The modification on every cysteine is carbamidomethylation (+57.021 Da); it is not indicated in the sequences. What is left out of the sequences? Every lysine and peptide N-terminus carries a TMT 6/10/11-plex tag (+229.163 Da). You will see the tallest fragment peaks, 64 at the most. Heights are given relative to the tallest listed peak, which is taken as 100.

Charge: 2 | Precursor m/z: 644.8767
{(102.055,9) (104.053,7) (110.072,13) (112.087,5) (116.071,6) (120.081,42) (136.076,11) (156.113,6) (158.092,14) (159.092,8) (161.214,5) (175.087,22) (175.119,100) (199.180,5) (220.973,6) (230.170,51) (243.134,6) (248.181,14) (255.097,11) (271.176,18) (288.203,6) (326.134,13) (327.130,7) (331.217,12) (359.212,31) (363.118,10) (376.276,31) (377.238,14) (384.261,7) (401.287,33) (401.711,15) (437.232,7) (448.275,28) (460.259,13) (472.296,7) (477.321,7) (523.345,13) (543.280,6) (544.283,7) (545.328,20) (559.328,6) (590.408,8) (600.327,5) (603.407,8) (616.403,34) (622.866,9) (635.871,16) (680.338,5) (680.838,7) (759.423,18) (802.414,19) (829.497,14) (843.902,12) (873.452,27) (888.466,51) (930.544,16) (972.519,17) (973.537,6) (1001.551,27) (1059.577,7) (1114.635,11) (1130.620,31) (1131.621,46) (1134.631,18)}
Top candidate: ETWLELLR (0.99)
Calculated mass: 1287.7390 Da
Mass error: -0.1 ppm
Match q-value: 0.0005
Neutral mass: 1287.739 Da
Residues whose order the peaks leave open: W3-L4
Fragment matches: 175.119 (y1) | 230.170 (cleaved tag) | 888.466 (b5) | 401.287 (y3) | 359.212 (b1) | 1001.551 (b6) | 271.176 (y2-NH3) | 759.423 (b4) | 635.871 (precursor-H2O++) | 930.544 (y7) | 158.092 (y1-NH3) | 829.497 (y6) | 460.259 (b2) | 331.217 (a1) | 1114.635 (b7) | 102.055 (imm E) | 159.092 (imm W) | 384.261 (y3-NH3) | 288.203 (y2) | 112.087 (imm R-NH3)

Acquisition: Source organism: Oceanidesulfovibrio marinus. Recorded for this sample: run type: fraction series; strain: CS1; material: cells. Proteins were subjected to digestion with trypsin. For these measurements the instrument was Q Exactive Plus and fragmentation was done by HCD.